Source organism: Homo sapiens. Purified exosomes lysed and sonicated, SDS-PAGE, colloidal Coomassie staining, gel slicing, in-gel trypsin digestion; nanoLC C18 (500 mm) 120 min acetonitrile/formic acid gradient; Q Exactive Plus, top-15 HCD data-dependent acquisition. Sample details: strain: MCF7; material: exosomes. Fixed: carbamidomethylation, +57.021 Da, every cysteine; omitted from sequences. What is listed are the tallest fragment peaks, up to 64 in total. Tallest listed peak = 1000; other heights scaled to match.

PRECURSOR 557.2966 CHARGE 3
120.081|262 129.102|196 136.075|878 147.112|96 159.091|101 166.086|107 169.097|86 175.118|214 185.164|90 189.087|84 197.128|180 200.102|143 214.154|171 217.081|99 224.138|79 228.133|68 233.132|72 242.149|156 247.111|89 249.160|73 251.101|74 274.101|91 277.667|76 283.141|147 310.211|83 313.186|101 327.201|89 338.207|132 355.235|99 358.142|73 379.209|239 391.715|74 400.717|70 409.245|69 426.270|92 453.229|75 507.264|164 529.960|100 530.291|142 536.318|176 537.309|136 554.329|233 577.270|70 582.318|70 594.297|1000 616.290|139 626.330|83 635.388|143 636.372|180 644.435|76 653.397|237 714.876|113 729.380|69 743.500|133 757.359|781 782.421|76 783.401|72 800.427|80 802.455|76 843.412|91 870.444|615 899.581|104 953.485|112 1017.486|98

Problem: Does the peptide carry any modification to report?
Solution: Modified: yes (oxidation on M7).

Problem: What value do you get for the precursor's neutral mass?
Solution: That works out to 1668.868 Da: (m/z − 1.00728) × 3.

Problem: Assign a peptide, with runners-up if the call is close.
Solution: QLIAQVM(ox)LYSQGFR, confident

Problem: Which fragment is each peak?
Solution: 120.081 -> Imm-F, 136.075 -> Imm-Y, 175.118 -> y1, 200.102 -> AQ internal, 214.154 -> a2, 224.138 -> b2-H2O, 228.133 -> QV internal, 242.149 -> b2, 247.111 -> VM(ox) internal, 251.101 -> YS internal, 313.186 -> IAQ internal, 338.207 -> b3-NH3, 355.235 -> b3, 379.209 -> y3, 409.245 -> b4-NH3, 426.270 -> b4, 507.264 -> y4, 536.318 -> b5-H2O, 537.309 -> b5-NH3, 554.329 -> b5, 577.270 -> y5-NH3, 594.297 -> y5, 635.388 -> b6-H2O, 636.372 -> b6-NH3, 653.397 -> b6, 714.876 -> y12^2+, 757.359 -> y6, 782.421 -> b7-H2O, 783.401 -> b7-NH3, 800.427 -> b7, 870.444 -> y7, 953.485 -> y8-CH4SO, 1017.486 -> y8